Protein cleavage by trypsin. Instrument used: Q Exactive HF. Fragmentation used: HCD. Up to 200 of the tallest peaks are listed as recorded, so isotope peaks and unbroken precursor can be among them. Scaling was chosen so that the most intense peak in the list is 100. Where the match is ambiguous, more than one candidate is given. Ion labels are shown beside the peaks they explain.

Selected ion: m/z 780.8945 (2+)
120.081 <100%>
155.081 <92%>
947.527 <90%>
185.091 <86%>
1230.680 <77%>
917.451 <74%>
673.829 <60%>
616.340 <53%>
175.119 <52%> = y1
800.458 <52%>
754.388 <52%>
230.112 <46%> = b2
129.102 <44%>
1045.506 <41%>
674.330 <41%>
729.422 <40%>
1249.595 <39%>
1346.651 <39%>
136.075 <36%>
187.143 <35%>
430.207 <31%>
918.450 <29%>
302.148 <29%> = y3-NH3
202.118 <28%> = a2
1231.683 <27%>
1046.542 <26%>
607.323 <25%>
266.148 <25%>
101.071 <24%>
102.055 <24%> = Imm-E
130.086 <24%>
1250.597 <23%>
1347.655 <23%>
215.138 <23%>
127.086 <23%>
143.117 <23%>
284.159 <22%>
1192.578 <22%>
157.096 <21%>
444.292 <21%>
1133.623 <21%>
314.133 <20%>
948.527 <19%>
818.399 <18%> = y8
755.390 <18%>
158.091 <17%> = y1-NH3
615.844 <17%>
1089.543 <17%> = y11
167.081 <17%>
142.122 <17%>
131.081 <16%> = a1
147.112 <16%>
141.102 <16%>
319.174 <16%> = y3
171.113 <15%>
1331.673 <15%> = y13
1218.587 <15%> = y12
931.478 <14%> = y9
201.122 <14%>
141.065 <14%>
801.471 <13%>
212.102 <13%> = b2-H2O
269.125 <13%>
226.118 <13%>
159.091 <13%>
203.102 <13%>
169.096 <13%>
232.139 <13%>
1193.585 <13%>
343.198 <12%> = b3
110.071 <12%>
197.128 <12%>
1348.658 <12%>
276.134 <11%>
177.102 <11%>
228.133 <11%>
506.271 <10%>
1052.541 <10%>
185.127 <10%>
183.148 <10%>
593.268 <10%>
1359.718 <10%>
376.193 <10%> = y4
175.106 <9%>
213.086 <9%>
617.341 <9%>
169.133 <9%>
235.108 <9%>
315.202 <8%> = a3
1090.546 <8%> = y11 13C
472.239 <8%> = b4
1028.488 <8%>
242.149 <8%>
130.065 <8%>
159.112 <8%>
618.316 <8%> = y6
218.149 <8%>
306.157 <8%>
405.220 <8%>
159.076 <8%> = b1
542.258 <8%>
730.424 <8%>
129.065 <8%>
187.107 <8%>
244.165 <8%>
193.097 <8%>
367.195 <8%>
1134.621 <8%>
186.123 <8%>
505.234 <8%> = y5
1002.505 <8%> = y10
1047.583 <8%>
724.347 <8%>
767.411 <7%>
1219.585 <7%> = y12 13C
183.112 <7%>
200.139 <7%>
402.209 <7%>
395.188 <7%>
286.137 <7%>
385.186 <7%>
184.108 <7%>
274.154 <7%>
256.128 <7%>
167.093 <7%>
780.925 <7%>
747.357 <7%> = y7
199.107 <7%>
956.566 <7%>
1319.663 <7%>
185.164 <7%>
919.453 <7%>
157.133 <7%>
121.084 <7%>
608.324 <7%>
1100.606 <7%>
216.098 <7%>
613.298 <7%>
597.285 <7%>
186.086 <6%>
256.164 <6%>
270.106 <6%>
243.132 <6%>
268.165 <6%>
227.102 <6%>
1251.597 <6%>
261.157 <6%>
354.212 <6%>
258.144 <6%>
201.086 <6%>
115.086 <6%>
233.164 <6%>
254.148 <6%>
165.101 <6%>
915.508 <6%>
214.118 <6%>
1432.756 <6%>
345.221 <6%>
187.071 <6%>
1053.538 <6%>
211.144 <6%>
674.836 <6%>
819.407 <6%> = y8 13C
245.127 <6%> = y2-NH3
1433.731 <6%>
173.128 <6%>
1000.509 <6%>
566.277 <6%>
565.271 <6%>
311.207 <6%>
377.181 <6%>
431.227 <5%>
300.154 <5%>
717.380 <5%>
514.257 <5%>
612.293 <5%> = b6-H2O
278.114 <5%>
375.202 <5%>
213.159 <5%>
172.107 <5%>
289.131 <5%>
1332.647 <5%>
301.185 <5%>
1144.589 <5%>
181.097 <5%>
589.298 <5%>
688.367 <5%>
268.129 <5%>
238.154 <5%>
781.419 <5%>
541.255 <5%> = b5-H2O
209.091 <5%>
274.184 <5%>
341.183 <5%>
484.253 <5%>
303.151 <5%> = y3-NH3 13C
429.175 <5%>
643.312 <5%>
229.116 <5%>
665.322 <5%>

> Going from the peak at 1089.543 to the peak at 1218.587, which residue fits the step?
Measured gap 129.044 versus residue mass 129.043: a match to glutamate (E).

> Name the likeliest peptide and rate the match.
[Carbamidomethyl]-TALESAIAELEGGSR
Confidence: 90%

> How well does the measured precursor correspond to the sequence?
Error -3.0 ppm vs. calculated m/z 780.8968.

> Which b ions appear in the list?
b1, b2, b3 and b4.